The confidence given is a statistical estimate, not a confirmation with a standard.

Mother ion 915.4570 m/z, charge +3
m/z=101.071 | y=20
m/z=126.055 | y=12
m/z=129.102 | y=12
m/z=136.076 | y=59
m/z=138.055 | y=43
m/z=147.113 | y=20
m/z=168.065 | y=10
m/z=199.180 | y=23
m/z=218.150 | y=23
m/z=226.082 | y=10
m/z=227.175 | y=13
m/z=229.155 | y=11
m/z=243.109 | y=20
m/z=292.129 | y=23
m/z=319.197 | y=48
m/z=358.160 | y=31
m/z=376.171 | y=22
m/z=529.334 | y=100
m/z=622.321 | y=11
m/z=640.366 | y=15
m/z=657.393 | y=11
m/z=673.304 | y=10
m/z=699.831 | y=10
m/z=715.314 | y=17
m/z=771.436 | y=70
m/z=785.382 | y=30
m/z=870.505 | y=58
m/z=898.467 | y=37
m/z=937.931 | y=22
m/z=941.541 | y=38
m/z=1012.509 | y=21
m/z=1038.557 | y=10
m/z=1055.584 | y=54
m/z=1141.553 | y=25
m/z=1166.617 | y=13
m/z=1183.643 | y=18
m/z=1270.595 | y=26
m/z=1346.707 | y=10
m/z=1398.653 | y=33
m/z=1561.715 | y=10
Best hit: LLEEHYINEEQYQNAVNQPITAK
Probability correct: 99%
Also possible: none in contention
PTMs: none; Calculated monoisotopic mass: 2743.3453 Da; Error: +1.4 ppm; Backbone bonds with an ion: 18 of 22; Precursor neutral mass: 2743.349 Da; Order not shown by the fragments: E3-H5, P19-I20
Annotated peaks:
imm(Q)	101.071
y1-H2O	129.102
imm(Y)	136.076
y1	147.113
a2	199.180
y2	218.150
b2	227.175
internal QN	243.109
internal QY	292.129
y3	319.197
y5	529.334
b5	622.321
y6-NH3	640.366
y6	657.393
b11++	699.831
y7	771.436
b6	785.382
y8	870.505
b7	898.467
b15++	937.931
y9	941.541
b8	1012.509
y10-NH3	1038.557
y10	1055.584
b9	1141.553
y11-NH3	1166.617
y11	1183.643
b10	1270.595
y12	1346.707
b11	1398.653
b12	1561.715

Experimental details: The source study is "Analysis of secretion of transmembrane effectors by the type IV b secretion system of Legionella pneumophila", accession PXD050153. Sample source (organism): Legionella pneumophila. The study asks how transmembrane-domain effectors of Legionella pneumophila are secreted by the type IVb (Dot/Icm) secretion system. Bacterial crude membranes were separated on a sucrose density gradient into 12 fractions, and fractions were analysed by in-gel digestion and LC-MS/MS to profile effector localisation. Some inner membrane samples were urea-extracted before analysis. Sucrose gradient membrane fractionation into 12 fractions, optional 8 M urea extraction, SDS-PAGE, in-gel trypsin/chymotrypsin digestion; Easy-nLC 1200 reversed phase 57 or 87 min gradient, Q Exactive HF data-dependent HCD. Protease used: trypsin. Fragmentation mode: HCD.